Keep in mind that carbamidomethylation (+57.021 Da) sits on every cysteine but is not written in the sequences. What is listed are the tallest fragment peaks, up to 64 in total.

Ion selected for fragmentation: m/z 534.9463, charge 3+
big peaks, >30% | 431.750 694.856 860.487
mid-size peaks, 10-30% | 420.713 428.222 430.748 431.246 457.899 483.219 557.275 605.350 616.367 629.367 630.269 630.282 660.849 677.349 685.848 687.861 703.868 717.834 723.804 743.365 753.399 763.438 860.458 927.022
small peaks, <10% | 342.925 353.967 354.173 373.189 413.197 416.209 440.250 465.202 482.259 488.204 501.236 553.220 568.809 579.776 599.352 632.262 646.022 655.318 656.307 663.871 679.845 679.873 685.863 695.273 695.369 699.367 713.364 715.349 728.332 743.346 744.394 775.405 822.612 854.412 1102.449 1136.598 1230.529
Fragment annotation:
* 616.367 = y5
* 763.438 = y6 +F
* 860.487 = y7 +P
* 430.748 = y7++
* 744.394 = y12++
* 501.236 = b4
* 630.269 = b5 +E
* 743.365 = b6 +I
* 420.713 = b7++ +P
* 599.352 = y5-NH3
* 354.173 = b3-H2O
* 483.219 = b4-H2O
* 373.189 = int. PFQ
Interpretation: DQKEEIPFQDLIK
Confidence: 99%
Theoretical neutral mass: 1601.8301 Da | Backbone bonds with an ion: 6 of 12 | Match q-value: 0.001 | Organism: Candidatus Lokiarchaeum

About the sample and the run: Material from Candidatus Lokiarchaeum ossiferum was analysed. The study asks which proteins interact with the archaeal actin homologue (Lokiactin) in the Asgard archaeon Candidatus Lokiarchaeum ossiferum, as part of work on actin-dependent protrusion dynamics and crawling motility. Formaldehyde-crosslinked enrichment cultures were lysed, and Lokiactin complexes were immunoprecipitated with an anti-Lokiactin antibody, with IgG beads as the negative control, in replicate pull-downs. Recorded for this sample: material: formaldehyde-crosslinked cell lysate; treatment: anti-Lokiactin antibody pull-down; extract: immunoprecipitation, on-bead digest. Digestion enzyme: trypsin. What were the spectra measured on? timsTOF HT.